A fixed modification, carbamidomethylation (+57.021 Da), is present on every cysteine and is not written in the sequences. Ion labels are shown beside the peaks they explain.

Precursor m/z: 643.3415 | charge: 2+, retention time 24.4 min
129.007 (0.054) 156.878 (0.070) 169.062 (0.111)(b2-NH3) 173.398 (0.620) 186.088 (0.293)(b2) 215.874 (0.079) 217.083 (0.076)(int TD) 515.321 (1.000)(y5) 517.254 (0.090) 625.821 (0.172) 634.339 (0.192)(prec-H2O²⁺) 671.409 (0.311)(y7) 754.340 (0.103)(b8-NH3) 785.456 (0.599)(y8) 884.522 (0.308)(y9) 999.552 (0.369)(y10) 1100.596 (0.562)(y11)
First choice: GQTDVNGVPLGTK
Reliability: very strong, 99%
Other possibilities: none found
Elemental formula: C54H92N16O20
Theoretical neutral mass: 1284.6674 Da
Bond coverage: 6 of 12
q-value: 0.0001
Source protein: DNA-directed RNA polymerase subunit beta (rpoB, A0A0D8FWV3)
Protein positions: 647-659
Species: Ferrimicrobium acidiphilum
Precursor neutral mass: 1284.668 Da

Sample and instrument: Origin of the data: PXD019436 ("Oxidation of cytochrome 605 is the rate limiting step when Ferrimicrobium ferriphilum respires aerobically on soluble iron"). Sample: Ferrimicrobium acidiphilum DSM 19497. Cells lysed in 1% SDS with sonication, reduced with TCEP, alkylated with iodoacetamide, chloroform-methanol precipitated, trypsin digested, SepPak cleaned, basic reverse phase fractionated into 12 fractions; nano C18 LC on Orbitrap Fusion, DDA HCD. The sample: run type: fraction series; strain: DSM 19497; material: cells; fraction: basic reverse phase fraction 04. Protease used: trypsin. Instrument: Orbitrap Fusion; fragmentation: HCD.